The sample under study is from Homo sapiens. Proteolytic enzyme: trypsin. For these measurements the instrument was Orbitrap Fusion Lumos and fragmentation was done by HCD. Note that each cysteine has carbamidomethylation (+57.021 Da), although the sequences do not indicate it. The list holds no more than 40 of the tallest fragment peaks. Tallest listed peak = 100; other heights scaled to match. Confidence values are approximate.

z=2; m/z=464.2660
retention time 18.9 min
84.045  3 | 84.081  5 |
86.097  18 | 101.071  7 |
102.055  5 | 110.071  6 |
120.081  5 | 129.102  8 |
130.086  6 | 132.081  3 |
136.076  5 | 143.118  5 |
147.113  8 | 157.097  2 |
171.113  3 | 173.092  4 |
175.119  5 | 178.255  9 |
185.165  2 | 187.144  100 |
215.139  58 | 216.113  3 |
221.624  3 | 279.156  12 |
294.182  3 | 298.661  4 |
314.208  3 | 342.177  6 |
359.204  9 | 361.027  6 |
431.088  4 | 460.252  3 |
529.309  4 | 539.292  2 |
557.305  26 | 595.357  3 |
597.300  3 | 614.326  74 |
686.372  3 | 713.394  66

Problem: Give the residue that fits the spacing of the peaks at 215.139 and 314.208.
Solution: A difference of 99.069 is observed; it matches valine (V), residue mass 99.068.

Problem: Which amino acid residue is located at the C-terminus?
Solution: It is arginine (R).

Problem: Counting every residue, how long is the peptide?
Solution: A total of 9 residues.

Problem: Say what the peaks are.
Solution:
mz,ion
175.12,y1
359.20,y3
460.25,y4
557.31,y5
279.16,y5++
614.33,y6
713.39,y7
215.14,b2
314.21,b3
342.18,y3-NH3
221.62,y4-H2O++
539.29,y5-H2O
597.30,y6-NH3
298.66,y6-H2O++
187.14,a2
129.10,internal VG-CO
157.10,internal VG
86.10,Imm-L/I

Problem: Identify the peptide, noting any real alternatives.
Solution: TLVGPTPSR
Estimated confidence: secure
Next best: -

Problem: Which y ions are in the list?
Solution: y1, y3, y4, y5, y6 and y7.

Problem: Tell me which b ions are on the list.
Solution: b2 and b3.

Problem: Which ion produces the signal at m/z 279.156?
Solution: Identity of m/z 279.156: y5++ - the last 5 residues (PTPSR), charge 2+.